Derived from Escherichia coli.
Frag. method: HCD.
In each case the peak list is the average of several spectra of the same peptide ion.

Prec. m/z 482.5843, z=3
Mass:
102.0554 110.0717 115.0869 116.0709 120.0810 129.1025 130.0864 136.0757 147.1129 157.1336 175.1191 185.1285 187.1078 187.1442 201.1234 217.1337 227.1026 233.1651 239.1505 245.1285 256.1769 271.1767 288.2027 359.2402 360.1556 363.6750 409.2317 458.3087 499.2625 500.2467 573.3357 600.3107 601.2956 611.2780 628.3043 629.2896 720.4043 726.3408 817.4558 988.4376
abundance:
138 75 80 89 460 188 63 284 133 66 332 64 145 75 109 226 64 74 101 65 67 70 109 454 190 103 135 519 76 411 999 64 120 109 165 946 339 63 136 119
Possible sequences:
- VREN(+0.98)EPFDVALR	99%
Modifications: deamidation on N4; Chemical formula: C63H100N18O21; Share of listed intensity explained: 80%; Bonds covered: 9 of 11; Protein match: Small ribosomal subunit protein bS21 (rpsU, P68679); Position in protein: 6-17; Organism: Escherichia coli; Order taken from the database: V1-R2, E3-N4
Assignments:
* 102.06 = imm E
* 120.08 = b2-NH3 2+
* 157.13 = int. AL-CO
* 175.12 = y1
* 185.13 = int. AL
* 217.13 = int. PF-CO
* 227.10 = int. EP
* 239.15 = b2-NH3
* 245.13 = int. PF
* 256.18 = b2
* 271.18 = y2-NH3
* 288.20 = y2
* 359.24 = y3
* 360.16 = int. PFD
* 363.68 = b6 2+
* 409.23 = y7 2+
* 458.31 = y4
* 500.25 = b4
* 573.34 = y5
* 601.30 = a5
* 611.28 = b5-H2O
* 629.29 = b5
* 720.40 = y6
* 726.34 = b6
* 817.46 = y7
* 988.44 = b8